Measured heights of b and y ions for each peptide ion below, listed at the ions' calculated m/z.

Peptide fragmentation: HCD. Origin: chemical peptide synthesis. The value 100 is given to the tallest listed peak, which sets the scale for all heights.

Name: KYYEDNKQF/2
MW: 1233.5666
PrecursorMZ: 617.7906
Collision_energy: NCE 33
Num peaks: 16
166.0863 23 y1
292.1656 32 b2
294.1448 23 y2
422.2398 14 y3
455.2289 16 b3
471.2218 9 b7 2+
535.2511 25 b8 2+
536.2827 11 y4
584.2715 14 b4
651.3097 14 y5
699.2985 41 b5
780.3522 18 y6
813.3414 30 b6
941.4363 100 b7
943.4156 39 y7
1106.4789 18 y8

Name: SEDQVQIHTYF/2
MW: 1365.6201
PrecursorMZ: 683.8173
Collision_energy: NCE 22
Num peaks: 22
166.0863 52 y1
217.0819 64 b2
329.1496 22 y2
332.1089 29 b3
430.1973 7 y3
460.1674 45 b4
519.7462 18 b9 2+
559.2358 46 b5
567.2562 59 y4
575.7800 21 y9 2+
601.2778 63 b10 2+
640.3013 6 y10 2+
680.3402 44 y5
687.2944 20 b6
800.3785 22 b7
808.3988 100 y6
907.4672 62 y7
937.4374 8 b8
1035.5258 13 y8
1038.4851 18 b9
1150.5527 71 y9
1201.5483 25 b10

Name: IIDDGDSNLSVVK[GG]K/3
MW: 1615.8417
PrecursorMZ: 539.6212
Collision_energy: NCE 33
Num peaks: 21
147.1128 12 y1
227.1754 20 b2
389.2507 55 y2
457.2293 3 b4
488.3191 60 y3
514.2507 3 b5
580.8171 2 y10 2+
587.3875 44 y4
629.2777 12 b6
638.3306 1 y11 2+
674.4196 100 y5
695.8441 3 y12 2+
716.3098 6 b7
752.3861 2 y13 2+
787.5036 18 y6
830.3527 18 b8
901.5466 8 y7
943.4367 2 b9
988.5786 8 y8
1103.6055 2 y9
1160.6270 3 y10

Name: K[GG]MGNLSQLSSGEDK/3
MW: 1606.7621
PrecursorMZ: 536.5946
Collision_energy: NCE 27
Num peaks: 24
147.1128 4 y1
262.1397 10 y2
311.6376 3 y6 2+
329.6707 4 b5 2+
368.1796 5 y7 2+
373.1867 10 b6 2+
374.1856 5 b2
391.1823 2 y3
431.2071 2 b3
432.2089 4 y8 2+
437.2160 6 b7 2+
448.2038 12 y4
475.7249 2 y9 2+
493.7580 3 b8 2+
535.2358 28 y5
545.2501 25 b4
622.2679 100 y6
658.3341 45 b5
735.3519 66 y7
745.3661 16 b6
863.4105 24 y8
873.4247 32 b7
950.4425 6 y9
986.5088 2 b8

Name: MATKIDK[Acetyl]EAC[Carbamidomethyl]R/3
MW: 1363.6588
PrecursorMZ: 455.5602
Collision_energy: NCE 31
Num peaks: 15
175.1190 12 y1
203.0849 11 b2
335.1496 11 y2
353.1711 2 y5 2+
406.1867 39 y3
467.2266 3 y7 2+
531.2740 49 y8 2+
535.2293 37 y4
581.7979 44 y9 2+
617.3165 57 y10 2+
660.3385 2 b6
705.3348 43 y5
820.3618 94 y6
933.4459 100 y7
1061.5408 11 y8

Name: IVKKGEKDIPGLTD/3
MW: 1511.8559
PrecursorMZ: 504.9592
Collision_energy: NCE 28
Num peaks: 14
134.0448 27 y1
213.1598 8 b2
235.0925 67 y2
392.2580 1 b7 2+
449.7715 2 b8 2+
502.2508 6 y5
506.3135 11 b9 2+
554.8398 3 b10 2+
583.3506 32 b11 2+
639.8926 100 b12 2+
650.8590 5 y12 2+
690.4165 22 b13 2+
700.3932 3 y13 2+
1011.6197 3 b9